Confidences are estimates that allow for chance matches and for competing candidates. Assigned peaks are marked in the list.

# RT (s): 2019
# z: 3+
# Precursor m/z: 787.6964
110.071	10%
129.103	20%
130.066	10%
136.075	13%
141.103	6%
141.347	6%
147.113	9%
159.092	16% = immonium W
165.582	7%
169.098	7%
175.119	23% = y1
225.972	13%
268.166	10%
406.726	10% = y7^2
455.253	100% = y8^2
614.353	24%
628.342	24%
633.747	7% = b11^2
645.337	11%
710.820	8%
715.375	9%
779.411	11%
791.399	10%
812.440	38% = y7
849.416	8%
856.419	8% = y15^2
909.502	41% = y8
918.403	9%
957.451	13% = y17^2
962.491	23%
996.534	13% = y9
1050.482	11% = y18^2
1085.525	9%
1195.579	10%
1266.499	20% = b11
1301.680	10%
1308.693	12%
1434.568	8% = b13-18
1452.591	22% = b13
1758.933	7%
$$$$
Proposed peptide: SSSWSDSREDEVSPPMNPVVR
Assignment confidence: 90%
Alternative assignments: none in contention
Modifications: none
Elemental formula: C98H153N29O37S
Calculated monoisotopic mass: 2360.0703 Da
Precursor mass error: -1.2 ppm
Backbone bonds with an ion: 8 of 20
Observed mass: 2360.067 Da
Residues whose order the peaks leave open: S5-D6, S7-E11, P15-V20

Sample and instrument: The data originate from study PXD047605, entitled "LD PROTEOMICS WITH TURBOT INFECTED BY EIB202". Species sampled: Scophthalmus maximus. Sample conditions: material: liver lipid droplets; time: 48 hours post-injection; treatment: PBS injection (control). The sample was digested using trypsin. Instrument and fragmentation method: Q Exactive HF, HCD.